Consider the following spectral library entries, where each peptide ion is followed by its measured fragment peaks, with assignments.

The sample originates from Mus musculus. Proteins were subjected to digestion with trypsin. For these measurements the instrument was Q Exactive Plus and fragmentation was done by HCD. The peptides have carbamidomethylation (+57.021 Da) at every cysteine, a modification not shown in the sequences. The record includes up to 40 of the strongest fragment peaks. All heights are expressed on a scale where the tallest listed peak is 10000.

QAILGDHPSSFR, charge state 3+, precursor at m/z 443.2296
  104.053 <942>
  110.071 <5449> (imm H)
  120.081 <9106> (imm F)
  129.102 <1185>
  143.118 <5039> (internal LG-28)
  145.097 <911>
  154.097 <1133>
  155.081 <1201>
  162.091 <846>
  171.113 <2186> (internal LG)
  175.119 <3154> (y1)
  182.092 <1503> (b2-18)
  199.180 <969>
  207.113 <2678> (internal SF-28)
  215.139 <988>
  217.097 <1416> (internal SF-18)
  235.106 <1047> (internal SF)
  251.121 <1354>
  292.104 <941>
  297.155 <1747> (y5^2)
  310.114 <1181> (internal GDH)
  365.685 <1335> (y6^2)
  396.719 <1129>
  410.734 <934>
  411.724 <1532>
  417.245 <988>
  423.199 <969> (y7^2)
  451.709 <2109> (y8^2)
  473.282 <2778>
  496.250 <2152> (y4)
  508.249 <3159> (y9^2)
  580.308 <4487> (b6-18)
  593.303 <10000> (y5)
  602.325 <3105>
  606.344 <1338>
  651.345 <4758>
  667.422 <1584>
  715.408 <6968>
  730.362 <956> (y6)
  738.376 <4463>
Confidence in the match: confident, 99%